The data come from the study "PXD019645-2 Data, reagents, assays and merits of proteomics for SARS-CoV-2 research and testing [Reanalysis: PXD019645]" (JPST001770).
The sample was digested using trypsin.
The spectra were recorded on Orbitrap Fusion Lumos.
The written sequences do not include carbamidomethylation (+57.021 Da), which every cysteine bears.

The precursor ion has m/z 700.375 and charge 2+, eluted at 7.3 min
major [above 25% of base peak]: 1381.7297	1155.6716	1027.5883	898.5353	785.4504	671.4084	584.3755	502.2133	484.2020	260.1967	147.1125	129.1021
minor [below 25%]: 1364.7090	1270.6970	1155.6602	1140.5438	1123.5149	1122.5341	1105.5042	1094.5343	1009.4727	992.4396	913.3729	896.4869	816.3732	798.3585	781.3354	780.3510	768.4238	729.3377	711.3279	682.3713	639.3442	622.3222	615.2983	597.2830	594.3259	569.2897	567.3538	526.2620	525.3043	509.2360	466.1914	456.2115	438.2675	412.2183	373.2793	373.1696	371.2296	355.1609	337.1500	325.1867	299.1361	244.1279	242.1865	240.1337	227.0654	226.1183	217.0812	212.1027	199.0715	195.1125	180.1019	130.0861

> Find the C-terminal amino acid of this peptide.
Lysine, symbol K.

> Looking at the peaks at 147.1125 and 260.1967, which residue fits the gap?
The difference is 113.0842, which corresponds to leucine or isoleucine (L/I), residue mass 113.0841.

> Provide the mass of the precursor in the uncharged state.
Using (m/z − 1.00728) × 2, the mass is 1398.735 Da.

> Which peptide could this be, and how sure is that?
EDKEINSPNLLK (prob. 0.99)

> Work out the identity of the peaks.
y1-H2O = 129.1021; y8 = 898.5353; y7 = 785.4504; b4-H2O = 484.2020; y5 = 584.3755; b4 = 502.2133; y6 = 671.4084; y1 = 147.1125; y10 = 1155.6716; y2 = 260.1967; int PNL = 325.1867; b5-H2O = 597.2830; y1-NH3 = 130.0861; int PN = 212.1027; b3-H2O = 355.1609; b5 = 615.2983; y11 = 1270.6970; b3 = 373.1696; b10-H2O = 1122.5341; y7-NH3 = 768.4238; b7-H2O = 798.3585; int DK = 244.1279; b10 = 1140.5438; int PNLL = 438.2675; y3 = 373.2793; int INSP = 412.2183; int NSP = 299.1361; b2-H2O = 227.0654; b7 = 816.3732; b10-NH3 = 1123.5149; b6-H2O = 711.3279; int KEI = 371.2296; a2 = 217.0812; y5-NH3 = 567.3538; b6 = 729.3377; y2-H2O = 242.1865

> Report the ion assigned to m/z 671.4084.
The annotation at m/z 671.4084 is y6, which stands for the last 6 residues (SPNLLK), charge 1+.

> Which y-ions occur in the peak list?
y1, y2, y3, y5, y6, y7, y8, y10 and y11.

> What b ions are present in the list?
b3, b4, b5, b6, b7 and b10.

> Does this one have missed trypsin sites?
1, namely after K3.